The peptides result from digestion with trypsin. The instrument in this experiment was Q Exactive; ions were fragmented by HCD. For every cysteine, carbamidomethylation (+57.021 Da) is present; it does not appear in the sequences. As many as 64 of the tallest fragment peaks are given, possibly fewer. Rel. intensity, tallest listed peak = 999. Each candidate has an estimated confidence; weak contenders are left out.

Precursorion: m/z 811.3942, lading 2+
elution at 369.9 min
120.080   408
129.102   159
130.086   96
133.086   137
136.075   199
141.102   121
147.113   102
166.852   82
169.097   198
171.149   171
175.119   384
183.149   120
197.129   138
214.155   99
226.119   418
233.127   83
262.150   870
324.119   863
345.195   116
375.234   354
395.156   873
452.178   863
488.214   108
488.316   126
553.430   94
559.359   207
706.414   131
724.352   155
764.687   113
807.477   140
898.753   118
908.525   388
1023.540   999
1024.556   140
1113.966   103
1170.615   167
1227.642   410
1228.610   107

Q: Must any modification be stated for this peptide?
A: Yes. Present: cyclisation to pyroglutamate on the N-terminus.

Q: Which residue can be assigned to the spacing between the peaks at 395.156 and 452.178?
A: Observed difference: 57.022. Matching residue: glycine (G). Residue mass: 57.021.

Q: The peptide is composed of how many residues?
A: It contains 15 residues.

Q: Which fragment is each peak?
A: 175.12 is y1+ +R, 262.15 is y2+ +S, 375.23 is y3+ +I, 488.32 is y4+ +L, 559.36 is y5+ +A, 706.41 is y6+ +F, 807.48 is y7+ +T, 908.53 is y8+ +T, 1023.54 is y9+ +D, 1170.62 is y10+ +F, 1227.64 is y11+ +G, 324.12 is b3+ +[Gln->pyro-Glu]-QDP, 395.16 is b4+ +A, 452.18 is b5+ +G, 141.10 is int PA-CO, 169.10 is int PA, 226.12 is int PAG, 488.21 is int PAGFD, 120.08 is imm F

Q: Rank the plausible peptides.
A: [Gln->pyro-Glu]-QDPAGFDTTFALISR (confidence 99%)

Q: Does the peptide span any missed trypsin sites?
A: No missed cleavages.